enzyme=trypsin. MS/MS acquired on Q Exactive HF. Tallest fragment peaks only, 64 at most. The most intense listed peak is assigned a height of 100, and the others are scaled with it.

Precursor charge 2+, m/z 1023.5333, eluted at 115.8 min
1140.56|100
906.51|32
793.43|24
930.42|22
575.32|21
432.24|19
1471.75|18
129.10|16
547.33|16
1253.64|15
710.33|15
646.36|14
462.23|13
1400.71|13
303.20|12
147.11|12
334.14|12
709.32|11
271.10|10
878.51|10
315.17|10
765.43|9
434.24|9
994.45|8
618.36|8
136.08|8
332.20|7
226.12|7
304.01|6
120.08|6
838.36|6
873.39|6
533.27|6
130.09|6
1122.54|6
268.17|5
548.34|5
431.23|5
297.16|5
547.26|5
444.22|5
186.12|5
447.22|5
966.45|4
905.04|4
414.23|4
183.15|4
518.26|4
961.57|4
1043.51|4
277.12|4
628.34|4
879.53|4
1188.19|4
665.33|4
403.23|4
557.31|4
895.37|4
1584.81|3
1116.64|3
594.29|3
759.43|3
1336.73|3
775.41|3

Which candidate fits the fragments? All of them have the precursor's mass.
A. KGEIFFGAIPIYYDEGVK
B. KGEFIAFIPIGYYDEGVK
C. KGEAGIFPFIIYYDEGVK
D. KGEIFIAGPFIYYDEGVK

Candidate B, KGEFIAFIPIGYYDEGVK.

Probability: 99%
Fragment annotation:
120.08	immonium F
129.10	y(1)-H2O
130.09	y(1)-NH3
136.08	immonium Y
147.11	y(1)
186.12	b(2)
268.17	int. PIG
277.12	int. EF
297.16	b(3)-H2O
303.20	y(3)
315.17	b(3)
332.20	int. FIA
334.14	int. GEF
414.23	y(4)-H2O
431.23	int. PIGY
432.24	y(4)
434.24	a(4)
444.22	b(4)-H2O
447.22	int. GEFI
462.23	b(4)
547.33	a(5)
557.31	b(5)-H2O
575.32	b(5)
594.29	int. PIGYY
618.36	a(6)
628.34	b(6)-H2O
646.36	b(6)
709.32	int. PIGYYD
710.33	y(6)
765.43	a(7)
775.41	b(7)-H2O
793.43	b(7)
873.39	y(7)
878.51	a(8)
906.51	b(8)
930.42	y(8)
1043.51	y(9)
1116.64	b(10)
1122.54	y(10)-H2O
1140.56	y(10)
1253.64	y(11)
1336.73	b(12)
1400.71	y(12)
1471.75	y(13)